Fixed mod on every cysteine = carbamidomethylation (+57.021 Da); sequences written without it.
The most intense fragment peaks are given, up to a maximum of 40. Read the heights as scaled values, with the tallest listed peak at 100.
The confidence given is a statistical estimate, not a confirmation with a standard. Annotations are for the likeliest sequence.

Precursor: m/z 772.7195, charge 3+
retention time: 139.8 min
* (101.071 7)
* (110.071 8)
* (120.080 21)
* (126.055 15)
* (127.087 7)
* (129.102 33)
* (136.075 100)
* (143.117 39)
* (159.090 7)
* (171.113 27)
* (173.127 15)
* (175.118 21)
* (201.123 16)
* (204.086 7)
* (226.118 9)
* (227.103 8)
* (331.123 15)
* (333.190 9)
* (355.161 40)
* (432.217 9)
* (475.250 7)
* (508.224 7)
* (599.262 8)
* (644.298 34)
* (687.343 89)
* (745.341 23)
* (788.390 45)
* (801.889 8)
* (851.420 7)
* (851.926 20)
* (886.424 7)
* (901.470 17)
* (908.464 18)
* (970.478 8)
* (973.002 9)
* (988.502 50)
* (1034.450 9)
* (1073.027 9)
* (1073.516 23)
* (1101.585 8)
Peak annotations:
175.118,y1+
432.217,y3+
644.298,y5+
745.341,y6+
851.926,y14++
908.464,y15++
973.002,y16++
1073.516,y18++
171.113,b2+
355.161,b4-NH3+
143.117,a2+
331.123,int. SNE
101.071,Imm-Q
120.080,Imm-F
Top hit: AVSNEIVRFPTDQ[Deamidated]LTPDQER [40%]; alternatively AVSN[Deamidated]EIVRFPTDQLTPDQER [30%]

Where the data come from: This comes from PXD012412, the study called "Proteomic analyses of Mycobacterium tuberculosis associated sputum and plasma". Organisms in this study: Mycobacterium tuberculosis and Homo sapiens. Sample conditions: extract: FASP tryptic digest. Enzymatic digestion was performed using trypsin. MS/MS on Q Exactive, fragmentation by HCD.